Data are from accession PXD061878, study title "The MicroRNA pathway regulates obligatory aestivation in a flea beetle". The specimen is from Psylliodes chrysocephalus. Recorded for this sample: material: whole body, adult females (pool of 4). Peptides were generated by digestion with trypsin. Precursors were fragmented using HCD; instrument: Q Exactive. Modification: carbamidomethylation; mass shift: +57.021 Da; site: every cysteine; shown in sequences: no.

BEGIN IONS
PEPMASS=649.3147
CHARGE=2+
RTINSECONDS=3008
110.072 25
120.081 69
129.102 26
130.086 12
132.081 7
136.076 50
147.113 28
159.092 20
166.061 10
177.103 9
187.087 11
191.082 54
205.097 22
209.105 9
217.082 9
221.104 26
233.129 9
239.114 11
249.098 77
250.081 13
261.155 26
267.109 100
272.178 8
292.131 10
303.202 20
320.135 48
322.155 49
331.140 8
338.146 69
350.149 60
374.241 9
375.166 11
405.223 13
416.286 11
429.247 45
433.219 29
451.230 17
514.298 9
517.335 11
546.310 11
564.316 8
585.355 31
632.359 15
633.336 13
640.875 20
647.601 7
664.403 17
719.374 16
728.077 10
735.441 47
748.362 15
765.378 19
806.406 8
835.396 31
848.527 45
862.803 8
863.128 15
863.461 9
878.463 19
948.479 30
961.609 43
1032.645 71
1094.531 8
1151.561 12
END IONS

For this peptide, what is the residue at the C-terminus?
Lysine, written K.

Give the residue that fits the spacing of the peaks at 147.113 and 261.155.
gap=114.042; residue=asparagine (N); residue mass=114.043

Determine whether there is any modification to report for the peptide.
Yes, the following: deamidation on N5.

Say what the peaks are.
147.113  y1 +K
261.155  y2 +N
429.247  y4 +PA
633.336  y6 +GF
748.362  y7 +N(deam)
835.396  y8 +S
948.479  y9 +L
350.149  b2 +YW
129.102  y1-H2O
130.086  y1-NH3
322.155  a2
120.081  Imm-F
136.076  Imm-Y
159.092  Imm-W

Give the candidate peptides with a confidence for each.
YWLSN(deam)GFPANK
Match confidence: firm, 99%

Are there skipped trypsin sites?
None present.

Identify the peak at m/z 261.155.
m/z 261.155 corresponds to y2, i.e. the last 2 residues (NK), charge 1+.

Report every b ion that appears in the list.
b2.

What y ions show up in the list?
y1, y2, y4, y6, y7, y8 and y9.